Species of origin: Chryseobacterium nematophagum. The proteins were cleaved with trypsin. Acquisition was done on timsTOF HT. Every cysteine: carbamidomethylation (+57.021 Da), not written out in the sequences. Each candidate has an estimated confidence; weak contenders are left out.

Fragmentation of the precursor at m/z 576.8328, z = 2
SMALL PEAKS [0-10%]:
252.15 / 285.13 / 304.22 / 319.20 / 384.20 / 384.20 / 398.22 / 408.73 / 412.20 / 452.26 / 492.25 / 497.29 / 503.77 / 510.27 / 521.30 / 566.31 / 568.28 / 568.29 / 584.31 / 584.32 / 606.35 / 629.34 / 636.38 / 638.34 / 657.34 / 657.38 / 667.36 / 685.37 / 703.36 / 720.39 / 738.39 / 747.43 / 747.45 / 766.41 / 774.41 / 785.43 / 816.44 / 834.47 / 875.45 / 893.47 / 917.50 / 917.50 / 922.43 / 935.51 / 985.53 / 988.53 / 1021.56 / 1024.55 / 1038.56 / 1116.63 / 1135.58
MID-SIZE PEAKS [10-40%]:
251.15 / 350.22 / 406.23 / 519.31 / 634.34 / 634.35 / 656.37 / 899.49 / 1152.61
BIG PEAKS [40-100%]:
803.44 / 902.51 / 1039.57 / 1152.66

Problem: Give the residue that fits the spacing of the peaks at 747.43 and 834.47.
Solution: gap=87.04; residue=serine (S); residue mass=87.03

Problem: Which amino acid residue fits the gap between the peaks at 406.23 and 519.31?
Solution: The difference is 113.08, which corresponds to leucine or isoleucine (L/I), residue mass 113.08.

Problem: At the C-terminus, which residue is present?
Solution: K = lysine.

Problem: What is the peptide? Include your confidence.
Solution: LHVFHLSTAK 0.99

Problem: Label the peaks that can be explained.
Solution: {"251.15": "b2", "319.20": "y3", "350.22": "b3", "384.20": "int(HVF)", "398.22": "int(FHL)", "406.23": "y4", "408.73": "b7-H2O++", "497.29": "b4", "503.77": "b9++", "519.31": "y5", "606.35": "a5", "634.35": "b5", "656.37": "y6", "747.43": "b6", "785.43": "y7-H2O", "803.44": "y7", "816.44": "b7-H2O", "834.47": "b7", "902.51": "y8", "917.50": "b8-H2O", "935.51": "b8", "988.53": "b9-H2O", "1021.56": "y9-H2O", "1039.57": "y9", "1152.66": "precursor"}

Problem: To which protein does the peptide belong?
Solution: Dihydroorotase (D1632_04450, A0A3M7LFV7), residues 230 to 239; the same sequence is also encoded elsewhere (other genes: 1).

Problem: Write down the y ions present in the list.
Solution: y3, y4, y5, y6, y7, y8 and y9.

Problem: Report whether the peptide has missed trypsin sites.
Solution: No.

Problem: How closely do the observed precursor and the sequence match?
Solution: The expected m/z is 576.8298, making the error +5.1 ppm.